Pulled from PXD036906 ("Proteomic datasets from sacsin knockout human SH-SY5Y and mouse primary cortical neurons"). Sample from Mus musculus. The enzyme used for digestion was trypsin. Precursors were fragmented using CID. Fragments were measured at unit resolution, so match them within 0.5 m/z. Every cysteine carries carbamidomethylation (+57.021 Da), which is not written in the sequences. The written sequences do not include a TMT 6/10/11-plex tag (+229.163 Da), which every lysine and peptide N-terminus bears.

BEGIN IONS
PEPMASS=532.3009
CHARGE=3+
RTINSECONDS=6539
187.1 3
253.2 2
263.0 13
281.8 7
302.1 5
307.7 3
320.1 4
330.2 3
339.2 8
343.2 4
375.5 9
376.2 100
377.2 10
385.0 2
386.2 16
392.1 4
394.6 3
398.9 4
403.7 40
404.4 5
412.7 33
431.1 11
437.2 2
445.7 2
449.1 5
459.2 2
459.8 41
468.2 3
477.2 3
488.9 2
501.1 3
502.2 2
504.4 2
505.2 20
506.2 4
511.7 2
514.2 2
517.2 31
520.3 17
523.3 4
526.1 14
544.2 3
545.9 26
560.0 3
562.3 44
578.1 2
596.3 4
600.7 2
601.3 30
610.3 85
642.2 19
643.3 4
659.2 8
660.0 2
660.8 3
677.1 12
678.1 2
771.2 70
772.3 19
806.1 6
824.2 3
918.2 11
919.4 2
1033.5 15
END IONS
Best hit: LWIEFDGEK (0.99)
Modified residues: only the fixed ones
Elemental formula: C70[13C]8H117N13[15N]2O20
Monoisotopic mass: 1593.8808 Da
Error: +0.0 ppm
Share of listed intensity explained: 83%
Bonds covered: 7 of 8
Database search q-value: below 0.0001
Taxon: Mus musculus
Order taken from the database: W2-I3
Annotated peaks: 281.8 -> y3++ | 339.2 -> y4++ | 343.2 -> b1 | 376.2 -> y1 | 377.2 -> y1 isotope | 386.2 -> b4++ | 403.7 -> y5-H2O++ | 412.7 -> y5++ | 459.8 -> b5++ | 477.2 -> y6++ | 501.1 -> a2 | 505.2 -> y2 | 506.2 -> y2 isotope | 517.2 -> b6++ | 526.1 -> parent-H2O+++ | 544.2 -> y3-H2O | 545.9 -> b7++ | 562.3 -> y3 | 601.3 -> b8-H2O++ | 610.3 -> b8++ | 642.2 -> b3 | 643.3 -> b3 isotope | 659.2 -> y4-H2O | 660.0 -> y4-H2O isotope | 677.1 -> y4 | 678.1 -> y4 isotope | 771.2 -> b4 | 772.3 -> b4 isotope | 824.2 -> y5 | 918.2 -> b5 | 1033.5 -> b6